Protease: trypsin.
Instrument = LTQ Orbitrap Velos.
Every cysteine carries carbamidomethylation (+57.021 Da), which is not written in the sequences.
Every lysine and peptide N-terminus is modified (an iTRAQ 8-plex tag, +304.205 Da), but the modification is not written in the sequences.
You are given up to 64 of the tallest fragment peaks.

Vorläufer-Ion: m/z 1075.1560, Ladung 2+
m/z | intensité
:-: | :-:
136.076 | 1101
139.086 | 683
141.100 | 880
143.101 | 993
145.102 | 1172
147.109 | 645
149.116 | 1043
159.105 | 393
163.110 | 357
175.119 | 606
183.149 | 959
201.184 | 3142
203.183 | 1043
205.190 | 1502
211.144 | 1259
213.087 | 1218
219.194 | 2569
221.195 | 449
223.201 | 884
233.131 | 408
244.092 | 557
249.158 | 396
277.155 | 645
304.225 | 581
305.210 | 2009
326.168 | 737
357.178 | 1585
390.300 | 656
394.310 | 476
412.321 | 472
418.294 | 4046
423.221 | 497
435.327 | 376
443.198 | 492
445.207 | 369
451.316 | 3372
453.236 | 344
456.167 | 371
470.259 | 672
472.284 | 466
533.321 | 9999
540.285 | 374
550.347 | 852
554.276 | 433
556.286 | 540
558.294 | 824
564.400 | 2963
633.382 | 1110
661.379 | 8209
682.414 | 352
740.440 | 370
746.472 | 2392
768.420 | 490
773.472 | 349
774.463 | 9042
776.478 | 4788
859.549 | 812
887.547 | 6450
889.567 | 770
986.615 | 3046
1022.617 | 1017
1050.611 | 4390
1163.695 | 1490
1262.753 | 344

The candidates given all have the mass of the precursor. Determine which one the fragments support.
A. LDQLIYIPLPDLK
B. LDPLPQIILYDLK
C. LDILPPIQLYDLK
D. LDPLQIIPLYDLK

LDQLIYIPLPDLK, listed as A. Looking at matched b and y ions, we get 14 for A, 4 for B, 4 for C and 4 for D.

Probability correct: 99%
Interpreted peaks:
imm. Y: 136.076
int IP-CO: 183.149
int IP: 211.144
int PD: 213.087
int DQ: 244.092
int IY-CO: 249.158
int IY: 277.155
tag ion: 305.210
int LPD: 326.168
int DQL: 357.178
a1: 390.300
b1: 418.294
int PLPD: 423.221
y1: 451.316
int DQLI: 470.259
b2: 533.321
y7^2: 550.347
y2: 564.400
a3: 633.382
b3: 661.379
a4: 746.472
b4: 774.463
y4: 776.478
a5: 859.549
b5: 887.547
y5: 889.567
y6: 986.615
a6: 1022.617
b6: 1050.611
b7: 1163.695
y8: 1262.753